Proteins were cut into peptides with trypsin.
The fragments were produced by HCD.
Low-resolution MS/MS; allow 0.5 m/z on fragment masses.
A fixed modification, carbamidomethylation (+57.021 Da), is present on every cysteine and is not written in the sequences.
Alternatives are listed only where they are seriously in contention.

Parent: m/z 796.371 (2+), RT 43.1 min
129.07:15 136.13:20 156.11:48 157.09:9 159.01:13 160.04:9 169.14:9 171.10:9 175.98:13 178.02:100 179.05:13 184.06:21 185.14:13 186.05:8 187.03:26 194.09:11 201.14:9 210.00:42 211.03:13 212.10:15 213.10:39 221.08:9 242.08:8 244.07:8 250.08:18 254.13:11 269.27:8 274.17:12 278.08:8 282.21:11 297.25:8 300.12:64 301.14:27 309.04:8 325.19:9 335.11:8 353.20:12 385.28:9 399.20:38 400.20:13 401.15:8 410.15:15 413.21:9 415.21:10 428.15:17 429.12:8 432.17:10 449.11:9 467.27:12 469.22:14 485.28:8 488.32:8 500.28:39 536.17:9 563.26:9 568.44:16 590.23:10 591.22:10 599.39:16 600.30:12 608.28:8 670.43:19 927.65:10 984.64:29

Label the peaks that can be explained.
156.11 is y1 +H; 213.10 is y2 +G; 300.12 is y3 +S; 399.20 is y4 +V; 500.28 is y5 +T; 599.39 is y6 +V; 670.43 is y7 +A; 385.28 is y8²⁺ +V; 927.65 is y10 +GT; 984.64 is y11 +G; 608.28 is b6; 184.06 is b3-H2O; 428.15 is b5-NH3; 590.23 is b6-H2O; 136.13 is immonium Y; 400.20 is y4 isotope

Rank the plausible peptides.
1) GSGENYGGTVAVTVSGH	near certain